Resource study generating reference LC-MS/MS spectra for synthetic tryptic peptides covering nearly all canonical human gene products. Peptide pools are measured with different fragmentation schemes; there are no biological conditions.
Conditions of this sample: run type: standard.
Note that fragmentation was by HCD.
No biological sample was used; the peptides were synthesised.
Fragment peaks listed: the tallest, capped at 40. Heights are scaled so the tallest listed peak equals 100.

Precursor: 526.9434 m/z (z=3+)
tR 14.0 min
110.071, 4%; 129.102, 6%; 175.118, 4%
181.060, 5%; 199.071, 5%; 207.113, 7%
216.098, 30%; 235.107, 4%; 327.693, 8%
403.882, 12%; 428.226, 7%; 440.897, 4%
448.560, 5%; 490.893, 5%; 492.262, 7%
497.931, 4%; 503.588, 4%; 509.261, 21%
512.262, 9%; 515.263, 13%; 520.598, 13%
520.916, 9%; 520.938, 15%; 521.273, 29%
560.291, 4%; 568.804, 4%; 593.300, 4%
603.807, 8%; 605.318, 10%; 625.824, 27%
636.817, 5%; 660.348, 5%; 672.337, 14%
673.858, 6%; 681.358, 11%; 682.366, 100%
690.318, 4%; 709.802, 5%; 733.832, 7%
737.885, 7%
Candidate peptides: {"SQLNIHQKTHMGGK": "90%"}
PTMs: none | Calculated monoisotopic mass: 1577.8096 Da | Explained intensity: 55% | Backbone bonds with an ion: 5 of 13 | Neutral mass: 1577.808 Da | Stretches of unproven order: H6-K14
Labelled peaks:
110.071,imm H
129.102,y1-H2O
199.071,b2-NH3
216.098,b2
497.931,y13^3
512.262,y9^2
520.938,precursor-H2O^3
521.273,precursor-NH3^3
560.291,y10-NH3^2
568.804,y10^2
625.824,y11^2
673.858,y12-NH3^2
682.366,y12^2
737.885,y13-NH3^2